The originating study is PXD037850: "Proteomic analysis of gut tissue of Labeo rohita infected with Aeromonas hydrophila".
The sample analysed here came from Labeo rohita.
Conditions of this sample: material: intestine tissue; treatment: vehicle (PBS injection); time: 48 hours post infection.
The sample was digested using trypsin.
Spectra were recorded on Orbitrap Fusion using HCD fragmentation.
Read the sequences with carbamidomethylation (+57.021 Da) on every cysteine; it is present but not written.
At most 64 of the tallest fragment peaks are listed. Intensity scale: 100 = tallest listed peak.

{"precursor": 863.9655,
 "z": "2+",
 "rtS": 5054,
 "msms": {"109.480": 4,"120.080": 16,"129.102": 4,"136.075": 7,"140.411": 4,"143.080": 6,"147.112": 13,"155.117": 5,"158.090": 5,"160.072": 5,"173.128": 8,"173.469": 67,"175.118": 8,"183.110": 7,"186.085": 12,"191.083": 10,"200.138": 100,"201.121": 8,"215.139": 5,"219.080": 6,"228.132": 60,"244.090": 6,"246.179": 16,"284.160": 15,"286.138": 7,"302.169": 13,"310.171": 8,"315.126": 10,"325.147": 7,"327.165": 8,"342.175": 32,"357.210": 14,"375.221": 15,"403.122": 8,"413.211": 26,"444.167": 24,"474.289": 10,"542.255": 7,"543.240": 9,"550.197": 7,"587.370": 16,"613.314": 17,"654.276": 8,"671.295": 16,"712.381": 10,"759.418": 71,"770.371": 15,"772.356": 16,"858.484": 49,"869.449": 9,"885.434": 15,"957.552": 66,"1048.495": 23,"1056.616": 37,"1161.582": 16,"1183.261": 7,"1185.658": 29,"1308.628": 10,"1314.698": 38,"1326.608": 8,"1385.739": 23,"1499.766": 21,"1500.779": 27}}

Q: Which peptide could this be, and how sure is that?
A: NINAEEVVVGDLVEVK
Chance of being right: 0.99

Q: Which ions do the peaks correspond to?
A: 129.102 [y1-H2O], 147.112 [y1], 158.090 [internal NA-CO], 186.085 [internal NA], 200.138 [a2], 228.132 [b2], 246.179 [y2], 286.138 [internal GDL], 315.126 [internal NAE], 325.147 [b3-NH3], 342.175 [b3], 357.210 [y3-H2O], 375.221 [y3], 413.211 [b4], 444.167 [internal NAEE], 474.289 [y4], 542.255 [b5], 587.370 [y5], 671.295 [b6], 759.418 [y7], 770.371 [b7], 858.484 [y8], 957.552 [y9], 1056.616 [y10], 1185.658 [y11], 1314.698 [y12], 1385.739 [y13], 1499.766 [y14], 1500.779 [y14 13C]
Probably mixed in: SMDSFIYLGQNYYK, 2+, precursor 864.90. Ions: 219.080 [b2], 310.171 [y2], 772.356 [y6], 885.434 [y7], 1048.495 [y8], 1161.582 [y9]